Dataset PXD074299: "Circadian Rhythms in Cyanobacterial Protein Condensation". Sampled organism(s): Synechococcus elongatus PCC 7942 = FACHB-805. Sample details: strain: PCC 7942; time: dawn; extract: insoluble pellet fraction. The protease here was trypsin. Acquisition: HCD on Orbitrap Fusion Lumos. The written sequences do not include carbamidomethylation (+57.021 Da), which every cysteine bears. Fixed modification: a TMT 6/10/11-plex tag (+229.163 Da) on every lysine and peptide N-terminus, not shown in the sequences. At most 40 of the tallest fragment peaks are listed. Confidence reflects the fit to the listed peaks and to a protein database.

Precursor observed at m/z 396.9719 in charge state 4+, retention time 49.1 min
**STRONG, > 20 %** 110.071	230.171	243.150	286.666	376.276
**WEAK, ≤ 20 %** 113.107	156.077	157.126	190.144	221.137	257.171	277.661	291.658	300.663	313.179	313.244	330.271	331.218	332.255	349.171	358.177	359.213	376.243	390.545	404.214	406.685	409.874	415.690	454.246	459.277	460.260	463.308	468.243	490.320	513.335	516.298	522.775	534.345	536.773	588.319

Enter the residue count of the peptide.
The peptide has 8 residues.

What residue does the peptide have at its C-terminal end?
Residue: lysine (K).

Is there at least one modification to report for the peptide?
None.

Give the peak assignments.
- y1 +K, 376.28
- y2 +H, 513.34
- y2^2, 257.17
- b1 +E, 359.21
- b4^2 +RYE, 404.21
- b5^2 +Q, 468.24
- b6^2 +H, 536.77
- a1, 331.22
- imm. H, 110.07
- tag ion, 230.17

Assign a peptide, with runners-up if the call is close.
ERYEQHHK
Est. probability: 99%